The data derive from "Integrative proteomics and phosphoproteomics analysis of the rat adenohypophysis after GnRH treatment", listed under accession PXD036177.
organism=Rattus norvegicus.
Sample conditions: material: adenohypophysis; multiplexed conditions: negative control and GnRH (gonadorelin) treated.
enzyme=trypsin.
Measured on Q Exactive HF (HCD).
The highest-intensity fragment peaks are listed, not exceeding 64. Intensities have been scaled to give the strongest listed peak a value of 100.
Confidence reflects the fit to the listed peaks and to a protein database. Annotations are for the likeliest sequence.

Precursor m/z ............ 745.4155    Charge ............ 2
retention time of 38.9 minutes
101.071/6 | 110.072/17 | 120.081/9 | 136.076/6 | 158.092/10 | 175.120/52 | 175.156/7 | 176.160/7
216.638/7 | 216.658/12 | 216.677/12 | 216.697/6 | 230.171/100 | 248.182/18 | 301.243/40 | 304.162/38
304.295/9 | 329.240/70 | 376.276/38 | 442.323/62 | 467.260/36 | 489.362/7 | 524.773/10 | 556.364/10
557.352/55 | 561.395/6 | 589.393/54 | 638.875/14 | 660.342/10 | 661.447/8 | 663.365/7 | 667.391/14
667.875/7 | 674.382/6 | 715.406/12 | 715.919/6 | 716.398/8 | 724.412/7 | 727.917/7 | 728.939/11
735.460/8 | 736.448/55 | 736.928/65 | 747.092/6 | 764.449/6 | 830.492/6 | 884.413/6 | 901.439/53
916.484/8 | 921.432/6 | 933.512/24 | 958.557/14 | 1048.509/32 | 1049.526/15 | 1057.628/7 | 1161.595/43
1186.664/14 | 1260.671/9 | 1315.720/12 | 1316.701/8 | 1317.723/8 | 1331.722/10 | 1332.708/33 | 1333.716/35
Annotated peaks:
101.07  immonium Q
120.08  immonium F
158.09  y(1)-17
175.12  y(1)
230.17  tag ion
301.24  a(1)
304.16  y(2)
329.24  b(1)
442.32  b(2)
561.40  a(3)
589.39  b(3)
830.49  b(6)
884.41  y(8)-17
901.44  y(8)
958.56  b(7)
1048.51  y(9)
1057.63  b(8)
1161.60  y(10)
1186.66  b(9)
1315.72  b(10)
Candidate: [TMT6plex]-VLFPSGQVEER
Probability correct: 0.99
Lower-ranked matches: none close
Mods: a TMT 6/10/11-plex tag on the N-terminus
Explained intensity: 49%
Bond coverage: 8 of 10
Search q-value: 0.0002
Protein match: Similar to putative RNA methyltransferase (Predicted) (Mrm3, A6HGV3)
Taxon: Rattus norvegicus
Neutral mass: 1488.816 Da
Residues the ladder does not order: P4-G6